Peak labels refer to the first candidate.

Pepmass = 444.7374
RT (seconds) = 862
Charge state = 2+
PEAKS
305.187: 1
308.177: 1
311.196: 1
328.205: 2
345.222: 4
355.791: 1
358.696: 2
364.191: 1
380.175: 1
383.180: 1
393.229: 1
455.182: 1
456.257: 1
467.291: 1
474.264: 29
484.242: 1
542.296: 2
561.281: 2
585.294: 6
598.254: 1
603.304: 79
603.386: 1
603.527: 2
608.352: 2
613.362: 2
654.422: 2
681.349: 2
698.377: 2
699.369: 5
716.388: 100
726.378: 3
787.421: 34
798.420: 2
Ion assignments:
ion	m/z
y3	345.22
y4	474.26
y5	603.30
y6	716.39
y6 2+	358.70
y7	787.42
y4-H2O	456.26
y5-H2O	585.29
y6-H2O	698.38
y6-NH3	699.37
Sequence: TALEEGLR
Estimated probability: 99%
PTMs: none | Precursor error: -12.4 ppm | From protein: BAG domain-containing protein (PDIGIT_LOCUS6119, A0A9W4UB68) | Protein positions: 241-248 | Neutral mass: 887.460 Da

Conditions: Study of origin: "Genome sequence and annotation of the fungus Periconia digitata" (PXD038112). Origin (species): Periconia digitata. Experimental condition: strain: Y3 (CNCM I-4278); material: mycelium. Digestion of the proteins employed trypsin. Measurements were performed with timsTOF Pro as the instrument.